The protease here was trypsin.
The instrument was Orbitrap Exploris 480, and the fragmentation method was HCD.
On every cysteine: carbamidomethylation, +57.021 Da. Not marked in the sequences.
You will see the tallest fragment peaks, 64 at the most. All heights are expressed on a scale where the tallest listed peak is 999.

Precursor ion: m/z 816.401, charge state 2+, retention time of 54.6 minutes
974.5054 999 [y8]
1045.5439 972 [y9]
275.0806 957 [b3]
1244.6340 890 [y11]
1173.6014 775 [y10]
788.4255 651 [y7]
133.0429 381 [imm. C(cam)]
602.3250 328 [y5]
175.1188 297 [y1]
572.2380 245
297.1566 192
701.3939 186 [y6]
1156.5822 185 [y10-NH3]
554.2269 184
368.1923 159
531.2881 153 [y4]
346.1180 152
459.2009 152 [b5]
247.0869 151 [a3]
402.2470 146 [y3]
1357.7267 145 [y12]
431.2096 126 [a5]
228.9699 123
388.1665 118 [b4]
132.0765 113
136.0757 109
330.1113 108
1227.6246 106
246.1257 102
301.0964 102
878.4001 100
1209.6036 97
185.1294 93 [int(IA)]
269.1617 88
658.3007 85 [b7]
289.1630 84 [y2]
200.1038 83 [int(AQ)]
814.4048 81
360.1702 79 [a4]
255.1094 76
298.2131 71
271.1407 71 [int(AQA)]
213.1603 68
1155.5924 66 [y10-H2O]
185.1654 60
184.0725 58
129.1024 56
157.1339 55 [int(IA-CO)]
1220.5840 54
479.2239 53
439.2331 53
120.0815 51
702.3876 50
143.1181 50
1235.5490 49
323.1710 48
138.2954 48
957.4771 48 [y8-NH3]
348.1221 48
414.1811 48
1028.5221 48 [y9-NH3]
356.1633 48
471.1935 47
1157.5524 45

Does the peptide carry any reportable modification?
No, none to report.

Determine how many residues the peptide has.
Length: 15 residues.

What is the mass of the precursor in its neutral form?
It is 1630.787 Da, since (m/z − 1.00728) × 2 gives that value.

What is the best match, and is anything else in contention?
1. GGCIAQAWSVAELNR, probability 99%

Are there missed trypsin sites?
Missed sites: 0.

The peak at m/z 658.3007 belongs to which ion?
Peak m/z 658.3007 -> b7: the first 7 residues (GGCIAQA), charge 1+.